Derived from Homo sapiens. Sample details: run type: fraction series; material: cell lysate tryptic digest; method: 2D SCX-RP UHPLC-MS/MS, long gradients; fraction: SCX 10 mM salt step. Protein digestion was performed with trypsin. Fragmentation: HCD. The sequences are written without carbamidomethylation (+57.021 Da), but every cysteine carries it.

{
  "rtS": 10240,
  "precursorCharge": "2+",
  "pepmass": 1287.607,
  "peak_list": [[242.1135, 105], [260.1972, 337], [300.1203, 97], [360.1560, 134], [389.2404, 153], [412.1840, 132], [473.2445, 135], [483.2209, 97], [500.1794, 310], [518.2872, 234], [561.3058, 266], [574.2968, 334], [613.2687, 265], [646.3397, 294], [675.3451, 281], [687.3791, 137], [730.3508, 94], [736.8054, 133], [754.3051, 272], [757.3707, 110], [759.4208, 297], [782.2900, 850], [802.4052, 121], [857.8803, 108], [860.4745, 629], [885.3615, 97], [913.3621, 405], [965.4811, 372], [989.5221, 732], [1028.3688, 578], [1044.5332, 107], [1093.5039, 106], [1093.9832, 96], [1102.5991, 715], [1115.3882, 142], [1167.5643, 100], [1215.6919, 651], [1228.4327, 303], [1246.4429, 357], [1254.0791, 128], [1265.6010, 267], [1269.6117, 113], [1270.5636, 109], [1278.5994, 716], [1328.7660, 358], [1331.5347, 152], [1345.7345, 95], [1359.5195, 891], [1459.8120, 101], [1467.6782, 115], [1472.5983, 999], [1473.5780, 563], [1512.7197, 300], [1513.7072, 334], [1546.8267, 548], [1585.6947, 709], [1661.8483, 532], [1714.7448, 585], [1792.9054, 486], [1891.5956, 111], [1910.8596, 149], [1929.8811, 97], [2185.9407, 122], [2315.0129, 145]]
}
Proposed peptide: [Gln->pyro-Glu]-QESTTDHMDSMLLLETLQEELK
Est. probability: 99%
Also possible: n/a
Mods: cyclisation to pyroglutamate on the N-terminus | Molecular formula: C108H176N26O42S2 | Explained intensity: 71% | Cleavages seen: 16 of 21 | From protein: Small kinetochore-associated protein (KNSTRN, Q9Y448) | Residues: 239-260 | Species: Homo sapiens | Observed mass: 2573.199 Da | Residues the ladder does not order: Q1-E2, S3-D6, L21-K22
Assignments: y2 at 260.1972, a3 at 300.1203, y3 at 389.2404, y4 at 518.2872, y5 at 646.3397, b13²⁺ at 736.8054, a7 at 754.3051, y6 at 759.4208, b7 at 782.2900, b15²⁺ at 857.8803, y7 at 860.4745, y16²⁺ at 965.4811, y8 at 989.5221, b9 at 1028.3688, b19²⁺ at 1093.5039, y9 at 1102.5991, b10 at 1115.3882, y20²⁺ at 1167.5643, y10 at 1215.6919, b11-H2O at 1228.4327, b11 at 1246.4429, prec-H2O²⁺ at 1278.5994, y11 at 1328.7660, b12 at 1359.5195, y12 at 1459.8120, b13 at 1472.5983, y13 at 1546.8267, b14 at 1585.6947, y14 at 1661.8483, b15 at 1714.7448, y15 at 1792.9054, b17-H2O at 1910.8596, b19 at 2185.9407, b20 at 2315.0129